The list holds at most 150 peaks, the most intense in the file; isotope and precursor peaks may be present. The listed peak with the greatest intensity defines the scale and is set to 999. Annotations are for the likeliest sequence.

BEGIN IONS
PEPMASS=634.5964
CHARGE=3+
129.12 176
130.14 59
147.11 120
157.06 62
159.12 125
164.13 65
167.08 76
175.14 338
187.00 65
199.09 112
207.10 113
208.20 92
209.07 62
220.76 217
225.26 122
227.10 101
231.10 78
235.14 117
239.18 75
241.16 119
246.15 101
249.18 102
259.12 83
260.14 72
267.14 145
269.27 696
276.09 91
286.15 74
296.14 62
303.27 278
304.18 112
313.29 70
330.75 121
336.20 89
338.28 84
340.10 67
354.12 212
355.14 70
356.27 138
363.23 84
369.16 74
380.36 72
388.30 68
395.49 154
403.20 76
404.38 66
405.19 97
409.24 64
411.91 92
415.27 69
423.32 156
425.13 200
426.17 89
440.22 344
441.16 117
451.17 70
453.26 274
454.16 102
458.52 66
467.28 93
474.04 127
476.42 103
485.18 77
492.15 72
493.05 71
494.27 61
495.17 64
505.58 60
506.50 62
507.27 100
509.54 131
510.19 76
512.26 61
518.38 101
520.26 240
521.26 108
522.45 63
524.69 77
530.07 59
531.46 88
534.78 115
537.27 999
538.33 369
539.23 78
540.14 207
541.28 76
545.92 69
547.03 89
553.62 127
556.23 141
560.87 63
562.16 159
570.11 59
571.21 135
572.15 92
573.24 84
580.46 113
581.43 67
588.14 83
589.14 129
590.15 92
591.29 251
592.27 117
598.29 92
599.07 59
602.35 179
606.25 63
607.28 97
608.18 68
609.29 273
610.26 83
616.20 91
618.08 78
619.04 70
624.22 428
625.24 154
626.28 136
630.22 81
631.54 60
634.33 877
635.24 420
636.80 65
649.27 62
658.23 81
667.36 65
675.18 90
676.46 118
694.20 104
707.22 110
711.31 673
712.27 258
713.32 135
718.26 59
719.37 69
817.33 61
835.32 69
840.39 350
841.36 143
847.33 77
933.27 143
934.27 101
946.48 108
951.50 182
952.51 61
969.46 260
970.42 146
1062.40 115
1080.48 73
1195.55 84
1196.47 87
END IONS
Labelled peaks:
175.14 y1 +R
303.27 y2 +Q
440.22 y3 +H
220.76 y3 2+
537.27 y4 +P
269.27 y4 2+
624.22 y5 +S
711.31 y6 +S
840.39 y7 +E
969.46 y8 +E
485.18 y8 2+
1195.55 y10 +PE
598.29 y10 2+
453.26 b4
227.10 b4 2+
540.14 b5 +S
707.22 b6 +S[Phospho]
933.27 b8 +PE
467.28 b8 2+
1062.40 b9 +E
157.06 y1-H2O
286.15 y2-NH3
520.26 y4-NH3
607.28 y5-NH3
1080.48 y9-H2O
676.46 y12-H3PO4 2+
609.29 b6-H3PO4
835.32 b8-H3PO4
159.12 a2
512.26 a5
354.12 b6 2+ or b7-H3PO4 2+
441.16 y3 M+1
454.16 b4 M+1
521.26 y4-NH3 M+1
538.33 y4 M+1
541.28 b5 M+1
610.26 b6-H3PO4 M+1
625.24 y5 M+1
712.27 y6 M+1
841.36 y7 M+1
934.27 b8 M+1
970.42 y8 M+1
Likeliest peptide: VSEHSS[Phospho]PEEESSPHQR
P(correct): 85%
Alternative assignments: VSEHS[Phospho]SPEEESSPHQR [10%]
The site of the modification is ambiguous.
Mods: phosphorylation on S6 | Molecular formula: C73H113N24O34P | Precursor error: +4.5 ppm | Matched intensity: 44% | Cleavages seen: 11 of 15 | Protein: Protein phosphatase 1 regulatory subunit 1B (Ppp1r1b, Q6J4I0) | Protein's organism: Rattus norvegicus | Neutral mass: 1900.767 Da | Stretches of unproven order: V1-H4, P7-E8

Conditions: Material from Rattus norvegicus was analysed. Sample details: strain: Sprague Dawley; material: ventral tegmental area tissue; extract: RIPA lysate, SDS-PAGE in-gel trypsin digest. Acquired on Orbitrap Fusion Lumos. Fragment m/z values are accurate only to about 0.5.